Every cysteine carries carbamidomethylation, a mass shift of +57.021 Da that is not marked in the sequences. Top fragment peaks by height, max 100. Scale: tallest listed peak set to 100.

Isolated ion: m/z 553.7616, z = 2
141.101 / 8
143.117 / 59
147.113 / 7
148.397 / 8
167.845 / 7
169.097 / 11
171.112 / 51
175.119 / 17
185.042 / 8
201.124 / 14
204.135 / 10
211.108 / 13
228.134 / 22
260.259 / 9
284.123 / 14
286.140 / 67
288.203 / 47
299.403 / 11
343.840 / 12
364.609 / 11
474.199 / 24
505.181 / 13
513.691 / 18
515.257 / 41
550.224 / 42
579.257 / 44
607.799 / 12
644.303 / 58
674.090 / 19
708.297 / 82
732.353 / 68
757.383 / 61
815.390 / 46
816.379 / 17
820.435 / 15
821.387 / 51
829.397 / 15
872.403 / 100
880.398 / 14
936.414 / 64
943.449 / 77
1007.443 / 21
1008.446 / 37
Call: VADLEEQM[Oxidation]R, confident, 99%
Mass error: +1.1 ppm
Explained intensity: 52%
Cleavages seen: 6 of 8
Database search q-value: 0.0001
Source protein: Uncharacterized protein (B9G79_15255, A0A1Z3NBL8)
Organism: Bdellovibrio bacteriovorus
Observed mass: 1105.509 Da
Marked peaks:
143.117  a2
171.112  b2
175.119  y1
286.140  b3
515.257  y4-CH4SO
579.257  y4
644.303  y5-CH4SO
708.297  y5
757.383  y6-CH4SO
821.387  y6
936.414  y7
943.449  y8-CH4SO
1007.443  y8

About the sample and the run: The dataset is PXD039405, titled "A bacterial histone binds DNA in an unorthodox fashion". Sample details: organism: Bdellovibrio bacteriovorus; material: cells; extract: whole cell extract; method: Q Exactive, HCD, 120 min gradient. The proteins had been digested by trypsin. The method of fragmentation was HCD.